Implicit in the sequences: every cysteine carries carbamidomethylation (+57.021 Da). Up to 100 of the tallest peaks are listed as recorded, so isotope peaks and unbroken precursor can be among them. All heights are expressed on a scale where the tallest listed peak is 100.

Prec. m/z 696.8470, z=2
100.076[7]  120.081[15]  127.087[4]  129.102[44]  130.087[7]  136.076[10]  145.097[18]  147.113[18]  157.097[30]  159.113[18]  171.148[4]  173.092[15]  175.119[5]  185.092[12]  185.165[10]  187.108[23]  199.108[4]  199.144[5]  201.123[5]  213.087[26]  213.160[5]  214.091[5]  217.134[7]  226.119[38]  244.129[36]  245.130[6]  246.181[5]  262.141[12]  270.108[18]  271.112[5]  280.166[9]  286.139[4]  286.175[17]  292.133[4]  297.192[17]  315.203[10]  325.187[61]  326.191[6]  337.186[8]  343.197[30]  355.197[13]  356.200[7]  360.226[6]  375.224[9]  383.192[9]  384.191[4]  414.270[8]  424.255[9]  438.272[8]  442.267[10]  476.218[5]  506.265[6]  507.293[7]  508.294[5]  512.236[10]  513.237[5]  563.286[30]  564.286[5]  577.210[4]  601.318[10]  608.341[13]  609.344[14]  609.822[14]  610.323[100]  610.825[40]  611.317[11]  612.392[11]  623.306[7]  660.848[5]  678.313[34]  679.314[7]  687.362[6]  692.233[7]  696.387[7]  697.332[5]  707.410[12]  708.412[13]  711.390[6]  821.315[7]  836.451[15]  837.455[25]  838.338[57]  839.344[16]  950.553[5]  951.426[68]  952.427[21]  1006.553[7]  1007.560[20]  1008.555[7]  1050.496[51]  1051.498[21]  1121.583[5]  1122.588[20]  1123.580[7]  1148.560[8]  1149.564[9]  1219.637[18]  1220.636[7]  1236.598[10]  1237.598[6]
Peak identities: 147.113 y1; 262.141 y2; 375.224 y3; 506.265 y4; 563.286 y5; 678.313 y6; 838.338 y7; 951.426 y8; 476.218 y8^2; 1050.496 y9; 1149.564 y10; 1236.598 y11; 157.097 b2; 244.129 b3; 343.197 b4; 442.267 b5; 130.087 y1-NH3; 821.315 y7-NH3; 226.119 b3-H2O; 325.187 b4-H2O; 424.255 b5-H2O; 129.102 a2; 315.203 a4; 414.270 a5; 159.113 int VS-CO; 171.148 int VV-CO; 185.165 int VI-CO; 187.108 int VS; 199.144 int VV; 213.160 int VI; 245.130 int ML; 286.175 int VSV; 326.191 b4-H2O M+1; 564.286 y5 M+1; 679.314 y6 M+1; 839.344 y7 M+1; 952.427 y8 M+1; 1051.498 y9 M+1; 1237.598 y11 M+1
Peptide call: GVSVVICN[+0.9840]GMLDK (confidence 0.99)
Theoretical neutral mass: 1391.6789 Da
Share of listed intensity explained: 52%
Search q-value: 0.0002
Protein: Uncharacterized protein (PSYICH_LOCUS665, A0A9P0CKB1)
Residues: 317-329

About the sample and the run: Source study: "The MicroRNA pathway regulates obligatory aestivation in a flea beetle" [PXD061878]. organism=Psylliodes chrysocephalus. The sample: material: whole body, adult females (pool of 4). Cleavage enzyme: trypsin. Run on Q Exactive, fragmented with HCD.